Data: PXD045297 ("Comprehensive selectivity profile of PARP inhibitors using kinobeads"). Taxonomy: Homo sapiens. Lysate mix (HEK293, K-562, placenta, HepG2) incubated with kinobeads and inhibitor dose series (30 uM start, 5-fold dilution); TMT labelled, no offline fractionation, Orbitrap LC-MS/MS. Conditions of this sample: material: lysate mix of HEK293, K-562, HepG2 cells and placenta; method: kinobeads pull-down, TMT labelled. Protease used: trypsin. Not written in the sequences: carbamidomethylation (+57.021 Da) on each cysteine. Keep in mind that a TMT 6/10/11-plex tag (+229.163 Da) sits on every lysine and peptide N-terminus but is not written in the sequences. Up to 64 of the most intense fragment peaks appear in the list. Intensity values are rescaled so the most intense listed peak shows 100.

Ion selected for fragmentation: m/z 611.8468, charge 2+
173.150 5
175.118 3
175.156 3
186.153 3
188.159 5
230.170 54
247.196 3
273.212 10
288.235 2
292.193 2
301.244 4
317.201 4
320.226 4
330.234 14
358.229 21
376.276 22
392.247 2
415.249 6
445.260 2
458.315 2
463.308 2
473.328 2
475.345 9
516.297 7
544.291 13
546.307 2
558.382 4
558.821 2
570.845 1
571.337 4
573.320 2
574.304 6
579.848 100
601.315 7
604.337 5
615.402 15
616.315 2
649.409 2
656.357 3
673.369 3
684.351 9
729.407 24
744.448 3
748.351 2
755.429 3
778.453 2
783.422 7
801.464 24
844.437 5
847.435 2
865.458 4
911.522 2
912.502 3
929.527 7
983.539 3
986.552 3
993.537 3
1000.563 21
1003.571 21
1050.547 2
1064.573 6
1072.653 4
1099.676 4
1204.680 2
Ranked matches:
- QGEGM[Oxidation]VK 98%
Modified residues: oxidation on M5 | Chemical formula: C46[13C]8H93N11[15N]2O16S | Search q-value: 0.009 | Order not fixed by the main ion series: none
Fragment matches: y1 = 376.28, y2 = 475.35, y6 = 865.46, b1 = 358.23, b2 = 415.25, b3 = 544.29, b4 = 601.32, b5 = 748.35, y2-NH3 = 458.32, y3-CH4SO = 558.38, y4-CH4SO = 615.40, y5-CH4SO = 744.45, y6-CH4SO = 801.46, b5-CH4SO = 684.35, b6-CH4SO = 783.42, a1 = 330.23, a3 = 516.30, a4 = 573.32, precursor-CH4SO++ = 579.85, tag ion = 230.17